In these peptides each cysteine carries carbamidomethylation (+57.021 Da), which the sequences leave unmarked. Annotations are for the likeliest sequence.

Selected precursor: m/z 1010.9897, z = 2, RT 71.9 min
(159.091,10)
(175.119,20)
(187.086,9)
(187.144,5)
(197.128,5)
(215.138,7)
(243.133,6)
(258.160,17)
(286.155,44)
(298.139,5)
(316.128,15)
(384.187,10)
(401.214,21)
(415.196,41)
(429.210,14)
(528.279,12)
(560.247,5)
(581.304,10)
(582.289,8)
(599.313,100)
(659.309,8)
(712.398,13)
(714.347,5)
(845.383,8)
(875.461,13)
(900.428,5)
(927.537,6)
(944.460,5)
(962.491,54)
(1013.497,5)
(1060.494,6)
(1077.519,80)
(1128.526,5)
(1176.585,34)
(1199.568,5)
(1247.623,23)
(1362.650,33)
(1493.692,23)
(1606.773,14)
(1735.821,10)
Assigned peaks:
175.119  y1
401.214  y3
599.313  y5
712.398  y6
875.461  y7
962.491  y8
1077.519  y9
1176.585  y10
1247.623  y11
1362.650  y12
1493.692  y13
1606.773  y14
1735.821  y15
286.155  b2
415.196  b3
528.279  b4
845.383  b7
944.460  b8
384.187  y3-NH3
581.304  y5-H2O
582.289  y5-NH3
1060.494  y9-NH3
258.160  a2
215.138  internal EL-CO
243.133  internal EL
316.128  internal WE
429.210  internal WEL
159.091  Imm-W
Interpretation: VWELMDAVDSYIPTPER
How sure: very high
Chemical formula: C91H137N21O29S
Calculated monoisotopic mass: 2019.9612 Da
Error: +1.8 ppm
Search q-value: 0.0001

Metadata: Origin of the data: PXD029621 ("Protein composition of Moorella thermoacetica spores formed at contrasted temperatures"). Taxonomy: Moorella thermoacetica ATCC 39073. Recorded for this sample: strain: ATCC 39073; material: spores; treatment: sporulation at 55 °C; medium: meat liver agar; extract: total spore protein extract. Digested with trypsin. Instrument: Exactive Plus, HCD.